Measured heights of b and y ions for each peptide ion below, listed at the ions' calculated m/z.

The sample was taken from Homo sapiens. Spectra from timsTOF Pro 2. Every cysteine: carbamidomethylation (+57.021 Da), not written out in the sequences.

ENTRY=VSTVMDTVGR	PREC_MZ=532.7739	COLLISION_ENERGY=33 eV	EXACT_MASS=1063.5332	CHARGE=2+
    m=432.257;h=100 "y4+"
    m=547.283;h=56 "y5+"
    m=678.324;h=45 "y6+"
    m=777.392;h=56 "y7+"
    m=878.440;h=48 "y8+"
    m=965.472;h=24 "y9+"
//

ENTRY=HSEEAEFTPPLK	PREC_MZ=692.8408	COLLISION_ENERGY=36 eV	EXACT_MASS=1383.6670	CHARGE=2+
    m=225.098;h=100 "b2+"
    m=454.302;h=43 "y4+"
    m=554.221;h=10 "b5+"
    m=555.350;h=53 "y5+"
    m=683.263;h=38 "b6+"
    m=830.332;h=27 "b7+"
    m=931.379;h=7 "b8+"
    m=1031.541;h=37 "y9+"
    m=1160.583;h=21 "y10+"
    m=1247.615;h=36 "y11+"
//

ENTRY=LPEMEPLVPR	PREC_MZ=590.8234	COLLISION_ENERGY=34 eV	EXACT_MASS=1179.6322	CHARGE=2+
    m=471.227;h=100 "b4+"
    m=581.377;h=66 "y5+"
    m=710.420;h=42 "y6+"
    m=841.460;h=36 "y7+"
    m=970.503;h=40 "y8+"
    m=1067.555;h=31 "y9+"
//

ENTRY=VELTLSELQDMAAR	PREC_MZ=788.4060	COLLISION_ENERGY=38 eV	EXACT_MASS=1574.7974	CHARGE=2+
    m=229.118;h=35 "b2+"
    m=317.193;h=56 "y3+"
    m=443.250;h=100 "b4+"
    m=448.234;h=57 "y4+"
    m=556.334;h=51 "b5+"
    m=563.261;h=50 "y5+"
    m=643.366;h=19 "b6+"
    m=691.319;h=35 "y6+"
    m=772.409;h=23 "b7+"
    m=804.403;h=81 "y7+"
    m=933.446;h=9 "y8+"
    m=1020.478;h=58 "y9+"
    m=1133.562;h=21 "y10+"
    m=1234.610;h=57 "y11+"
//

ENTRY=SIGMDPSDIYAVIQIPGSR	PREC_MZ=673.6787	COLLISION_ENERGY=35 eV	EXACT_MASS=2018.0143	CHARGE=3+
    m=319.172;h=86 "y3+"
    m=416.225;h=100 "y4+"
    m=435.264;h=77 "y8++"
    m=529.309;h=51 "y5+"
    m=657.368;h=90 "y6+"
    m=770.452;h=53 "y7+"
    m=869.520;h=75 "y8+"
    m=940.557;h=26 "y9+"
    m=1079.471;h=48 "b10+"
    m=1103.621;h=52 "y10+"
    m=1249.577;h=11 "b12+"
    m=1418.764;h=72 "y13+"
//

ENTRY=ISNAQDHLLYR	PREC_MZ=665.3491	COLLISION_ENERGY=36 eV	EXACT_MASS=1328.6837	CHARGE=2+
    m=315.166;h=45 "b3+"
    m=338.182;h=100 "y2+"
    m=386.203;h=100 "b4+"
    m=451.266;h=49 "y3+"
    m=564.350;h=54 "y4+"
    m=701.409;h=65 "y5+"
    m=766.348;h=37 "b7+"
    m=816.436;h=62 "y6+"
    m=944.495;h=21 "y7+"
    m=1015.532;h=48 "y8+"
    m=1129.575;h=29 "y9+"
    m=1216.607;h=23 "y10+"
//

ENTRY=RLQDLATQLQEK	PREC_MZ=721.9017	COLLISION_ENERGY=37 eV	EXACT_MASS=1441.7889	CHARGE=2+
    m=276.155;h=21 "y2+"
    m=404.214;h=74 "y3+"
    m=513.278;h=54 "b4+"
    m=517.298;h=63 "y4+"
    m=626.362;h=80 "b5+"
    m=697.399;h=58 "b6+"
    m=746.404;h=79 "y6+"
    m=798.447;h=100 "b7+"
    m=817.441;h=52 "y7+"
    m=926.505;h=76 "b8+"
    m=930.525;h=79 "y8+"
    m=1039.589;h=51 "b9+"
    m=1167.648;h=70 "b10+"
    m=1296.691;h=21 "b11+"
//

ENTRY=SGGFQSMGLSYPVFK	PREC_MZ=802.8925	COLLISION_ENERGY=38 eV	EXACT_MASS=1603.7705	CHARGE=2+
    m=294.181;h=32 "y2+"
    m=349.151;h=21 "b4+"
    m=393.250;h=4 "y3+"
    m=477.209;h=30 "b5+"
    m=490.302;h=78 "y4+"
    m=564.241;h=32 "b6+"
    m=653.366;h=18 "y5+"
    m=695.282;h=34 "b7+"
    m=740.398;h=22 "y6+"
    m=752.303;h=16 "b8+"
    m=853.482;h=10 "y7+"
    m=865.387;h=9 "b9+"
    m=910.503;h=100 "y8+"
    m=952.419;h=27 "b10+"
    m=1041.544;h=21 "y9+"
    m=1128.576;h=26 "y10+"
    m=1256.634;h=14 "y11+"
//

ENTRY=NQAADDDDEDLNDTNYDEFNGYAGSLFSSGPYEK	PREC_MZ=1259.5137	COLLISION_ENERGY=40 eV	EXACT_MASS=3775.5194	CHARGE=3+
    m=385.183;h=76 "b4+"
    m=593.293;h=42 "y5+"
    m=680.325;h=64 "y6+"
    m=731.846;h=55 "y14++"
    m=767.357;h=100 "y7+"
    m=914.425;h=47 "y8+"
    m=974.333;h=8 "b9+"
    m=984.437;h=48 "y18++"
    m=1027.510;h=10 "y9+"
    m=1065.968;h=56 "y19++"
    m=1089.360;h=41 "b10+"
    m=1122.990;h=56 "y20++"
    m=1171.563;h=34 "y11+"
    m=1202.444;h=64 "b11+"
    m=1231.027;h=41 "y22++"
    m=1242.600;h=41 "y12+"
    m=1288.048;h=97 "y23++"
    m=1316.487;h=46 "b12+"
    m=1344.590;h=42 "y24++"
    m=1402.104;h=55 "y25++"
    m=1431.514;h=29 "b13+"
    m=1462.685;h=38 "y14+"
//

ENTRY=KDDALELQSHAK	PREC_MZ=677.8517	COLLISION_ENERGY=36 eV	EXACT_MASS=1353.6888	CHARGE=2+
    m=244.129;h=100 "b2+"
    m=355.209;h=89 "y3+"
    m=359.156;h=69 "b3+"
    m=430.193;h=65 "b4+"
    m=442.241;h=52 "y4+"
    m=543.277;h=45 "b5+"
    m=570.299;h=57 "y5+"
    m=672.320;h=76 "b6+"
    m=683.383;h=77 "y6+"
    m=785.404;h=46 "b7+"
    m=812.426;h=90 "y7+"
    m=913.463;h=42 "b8+"
    m=925.510;h=54 "y8+"
    m=996.547;h=29 "y9+"
    m=1000.495;h=13 "b9+"
    m=1111.574;h=35 "y10+"
    m=1137.553;h=65 "b10+"
    m=1208.591;h=22 "b11+"
    m=1226.601;h=34 "y11+"
//